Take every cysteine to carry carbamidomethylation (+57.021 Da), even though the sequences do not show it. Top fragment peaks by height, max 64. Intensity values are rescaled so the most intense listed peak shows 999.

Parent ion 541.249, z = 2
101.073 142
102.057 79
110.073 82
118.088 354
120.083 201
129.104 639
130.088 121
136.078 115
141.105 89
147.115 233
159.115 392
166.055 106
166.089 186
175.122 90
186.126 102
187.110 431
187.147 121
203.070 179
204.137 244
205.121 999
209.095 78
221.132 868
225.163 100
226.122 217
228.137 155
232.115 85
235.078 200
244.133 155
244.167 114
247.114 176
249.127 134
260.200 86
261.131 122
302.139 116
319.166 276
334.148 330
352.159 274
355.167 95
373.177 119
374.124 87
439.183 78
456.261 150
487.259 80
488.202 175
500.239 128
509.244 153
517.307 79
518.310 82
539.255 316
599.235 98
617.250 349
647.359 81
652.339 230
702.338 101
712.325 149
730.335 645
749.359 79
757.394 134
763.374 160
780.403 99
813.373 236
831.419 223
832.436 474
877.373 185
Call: DKEDEIM(ox)SV, firm, 99%
Monoisotopic mass: 1080.4645 Da
Explained intensity: 40%
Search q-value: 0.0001
Source protein: Ribosome-recycling factor (frr, A0A1D2L3J1)
Protein positions: 177-185
Species: Brochothrix thermosphacta
Neutral mass: 1080.483 Da
Annotation:
- y2, 205.121
- b6, 730.335
- y2-H2O, 187.110
- y1, 118.088
- b5, 617.250
- y3-H2O, 334.148
- y3, 352.159
- b7-CH4SO, 813.373
- b2-H2O, 226.122
- b7, 877.373
- b4, 488.202
- b2, 244.133
- prec-CH4SO++, 509.244
- b6-H2O, 712.325
- b3, 373.177
- a6, 702.338
- b5-H2O, 599.235
- b3-H2O, 355.167
- internal-EDE, 374.124
- immonium E, 102.057

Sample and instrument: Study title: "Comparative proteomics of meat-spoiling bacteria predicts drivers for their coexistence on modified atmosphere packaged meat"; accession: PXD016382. Sample details: material: bacterial cells; medium: meat simulation medium; time: exponential growth phase. Proteins were subjected to digestion with trypsin. The spectra come from Q Exactive HF-X, and fragmentation was by HCD.